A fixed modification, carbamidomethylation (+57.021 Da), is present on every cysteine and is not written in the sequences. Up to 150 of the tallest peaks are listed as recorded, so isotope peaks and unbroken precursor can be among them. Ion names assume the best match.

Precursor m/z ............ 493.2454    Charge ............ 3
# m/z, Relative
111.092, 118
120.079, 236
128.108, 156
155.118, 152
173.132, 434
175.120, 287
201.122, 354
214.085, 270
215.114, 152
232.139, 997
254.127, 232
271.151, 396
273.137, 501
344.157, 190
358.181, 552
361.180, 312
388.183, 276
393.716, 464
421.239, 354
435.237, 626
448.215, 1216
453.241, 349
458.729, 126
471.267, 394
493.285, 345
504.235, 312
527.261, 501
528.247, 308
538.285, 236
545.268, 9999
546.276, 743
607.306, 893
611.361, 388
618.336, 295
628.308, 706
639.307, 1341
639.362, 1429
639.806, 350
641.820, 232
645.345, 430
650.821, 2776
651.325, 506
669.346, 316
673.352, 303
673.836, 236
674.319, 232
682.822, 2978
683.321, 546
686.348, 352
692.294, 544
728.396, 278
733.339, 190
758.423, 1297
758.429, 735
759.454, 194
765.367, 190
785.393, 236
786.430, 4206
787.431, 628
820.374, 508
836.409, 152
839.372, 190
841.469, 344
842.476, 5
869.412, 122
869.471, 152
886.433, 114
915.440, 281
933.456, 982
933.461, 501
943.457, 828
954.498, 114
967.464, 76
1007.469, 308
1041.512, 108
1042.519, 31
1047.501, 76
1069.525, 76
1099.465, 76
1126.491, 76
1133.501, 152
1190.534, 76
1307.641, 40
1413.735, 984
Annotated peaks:
175.12 → y1 +R
232.14 → y2 +G
361.18 → y3 +E
448.22 → y4 +S
545.27 → y5 +P
273.14 → y5(2+)
692.29 → y6 +M[+15.9949]
839.37 → y7 +F
1007.47 → y9 +PA
504.24 → y9(2+)
639.31 → y11(2+) +NR
682.82 → y12(2+) +S
201.12 → b2 +LS
471.27 → b4 +NR
639.36 → b6 +PA
786.43 → b7 +F
393.72 → b7(2+)
933.46 → b8 +M[+15.9949]
215.11 → y2-17
344.16 → y3-17
527.26 → y5-18
528.25 → y5-17
628.31 → y6-64
943.46 → y9-64
607.31 → y11-64(2+)
650.82 → y12-64(2+)
674.32 → y12-17(2+)
915.44 → b8-18
458.73 → b8-17(2+)
173.13 → a2
611.36 → a6
758.43 → a7
271.15 → internal-NR
358.18 → internal-SNR
120.08 → imm. F
546.28 → y5 13C
639.81 → y11(2+) 13C
651.33 → y12-64(2+) 13C
683.32 → y12(2+) 13C
787.43 → b7 13C
Proposed peptide: LSNRPAFM[+15.9949]PSEGR (99%)
Precursor error: +0.0 ppm
Residues whose order the peaks leave open: N3-R4, P5-A6

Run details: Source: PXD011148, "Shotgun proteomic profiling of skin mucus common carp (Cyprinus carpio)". This one is from Cyprinus carpio. Sample details: material: skin mucus; treatment: Ichthyophthirius multifiliis exposure by cohabitation; time: 9 days post-exposure; group: exposed 9 days. Digest: trypsin. Spectrometer: TripleTOF 5600.